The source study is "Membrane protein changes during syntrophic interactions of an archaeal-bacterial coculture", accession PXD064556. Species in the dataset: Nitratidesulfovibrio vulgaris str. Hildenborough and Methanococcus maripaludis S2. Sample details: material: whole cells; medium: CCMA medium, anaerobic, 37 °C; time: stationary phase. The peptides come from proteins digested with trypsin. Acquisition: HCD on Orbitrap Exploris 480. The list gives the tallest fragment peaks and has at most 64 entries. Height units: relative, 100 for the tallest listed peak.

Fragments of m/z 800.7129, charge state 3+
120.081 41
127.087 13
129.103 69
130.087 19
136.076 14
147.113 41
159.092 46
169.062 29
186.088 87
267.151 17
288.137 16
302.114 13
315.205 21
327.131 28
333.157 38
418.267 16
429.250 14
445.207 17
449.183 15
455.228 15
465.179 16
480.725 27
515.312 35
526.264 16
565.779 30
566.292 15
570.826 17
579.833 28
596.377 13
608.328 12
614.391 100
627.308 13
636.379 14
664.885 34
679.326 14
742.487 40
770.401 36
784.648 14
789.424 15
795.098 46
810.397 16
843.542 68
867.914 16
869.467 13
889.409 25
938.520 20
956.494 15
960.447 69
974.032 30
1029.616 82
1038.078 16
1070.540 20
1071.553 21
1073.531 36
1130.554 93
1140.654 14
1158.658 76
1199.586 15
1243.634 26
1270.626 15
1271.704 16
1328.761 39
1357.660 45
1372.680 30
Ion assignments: 120.081 Imm-F, 129.103 y1-H2O, 130.087 y1-NH3, 136.076 Imm-Y, 147.113 y1, 159.092 Imm-W, 169.062 b2-NH3, 186.088 b2, 315.205 y3, 333.157 b3, 429.250 y4, 449.183 int. FWD, 465.179 int. WDY, 627.308 y12-NH3^2, 679.326 y13^2, 770.401 y7, 810.397 y15^2, 867.914 y16^2, 869.467 y8, 956.494 y9, 1070.540 y10, 1199.586 y11, 1270.626 y12, 1357.660 y13
Shortlist:
1. GQFFWDYVSAENSVGFHNPAK	almost certain
Modified residues: none
Calculated monoisotopic mass: 2399.0971 Da
Error: +8.2 ppm
Cleavages seen: 14 of 20
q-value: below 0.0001
Taxon: Nitratidesulfovibrio vulgaris